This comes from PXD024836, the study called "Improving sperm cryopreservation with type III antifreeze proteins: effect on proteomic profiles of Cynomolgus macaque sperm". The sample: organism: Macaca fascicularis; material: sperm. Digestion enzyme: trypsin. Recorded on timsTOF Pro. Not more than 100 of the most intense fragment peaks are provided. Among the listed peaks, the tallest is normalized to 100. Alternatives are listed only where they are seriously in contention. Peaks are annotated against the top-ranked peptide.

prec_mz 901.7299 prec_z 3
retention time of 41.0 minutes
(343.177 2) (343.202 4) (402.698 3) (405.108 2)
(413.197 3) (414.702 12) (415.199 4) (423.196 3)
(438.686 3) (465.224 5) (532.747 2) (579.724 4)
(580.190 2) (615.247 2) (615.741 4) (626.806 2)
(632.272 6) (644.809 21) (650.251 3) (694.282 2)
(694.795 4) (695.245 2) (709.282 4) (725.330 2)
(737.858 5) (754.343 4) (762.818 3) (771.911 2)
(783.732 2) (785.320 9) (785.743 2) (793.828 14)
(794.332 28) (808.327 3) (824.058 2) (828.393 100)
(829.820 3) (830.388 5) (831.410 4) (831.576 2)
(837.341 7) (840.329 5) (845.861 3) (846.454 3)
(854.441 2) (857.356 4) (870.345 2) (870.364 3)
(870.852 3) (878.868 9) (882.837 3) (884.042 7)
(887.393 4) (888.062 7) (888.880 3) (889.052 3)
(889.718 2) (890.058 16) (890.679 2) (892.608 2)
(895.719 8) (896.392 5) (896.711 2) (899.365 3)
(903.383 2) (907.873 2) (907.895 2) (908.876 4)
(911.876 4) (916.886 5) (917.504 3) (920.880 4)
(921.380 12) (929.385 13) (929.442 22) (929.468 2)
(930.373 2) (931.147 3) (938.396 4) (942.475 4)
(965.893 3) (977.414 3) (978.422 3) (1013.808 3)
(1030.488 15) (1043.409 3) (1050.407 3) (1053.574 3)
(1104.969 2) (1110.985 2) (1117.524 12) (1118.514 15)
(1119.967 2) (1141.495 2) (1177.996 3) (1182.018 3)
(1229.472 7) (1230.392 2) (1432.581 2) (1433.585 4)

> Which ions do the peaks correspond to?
{"343.202": "y3+", "632.272": "y5+", "828.393": "y7+", "414.702": "y7++", "929.442": "y8+", "465.224": "y8++", "1030.488": "y9+", "1117.524": "y10+", "644.809": "y11++", "737.858": "y12++", "423.196": "b4+", "754.343": "b7+", "1043.409": "b9+", "579.724": "b10++", "1229.472": "b11+", "615.247": "b11++", "793.828": "b13++", "837.341": "b14++", "938.396": "b16++", "785.320": "b13-NH3++", "878.868": "b15-H2O++", "929.385": "b16-H2O++", "978.422": "b17-NH3++", "895.719": "p-H2O+++"}

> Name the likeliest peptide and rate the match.
  DLGHPAYC[Carbamidomethyl]EDAWK[Carbamyl]STTPVC[Carbamidomethyl]EAPR	highly likely, 90%

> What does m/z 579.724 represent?
The ion observed at m/z 579.724 is b10++. It represents the first 10 residues (DLGHPAYCED), charge 2+.

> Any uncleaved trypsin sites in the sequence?
None.

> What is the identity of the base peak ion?
Peak m/z 828.393 -> y7+: the last 7 residues (PVCEAPR), charge 1+.

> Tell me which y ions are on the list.
y3, y5, y7, y8, y9, y10, y11 and y12.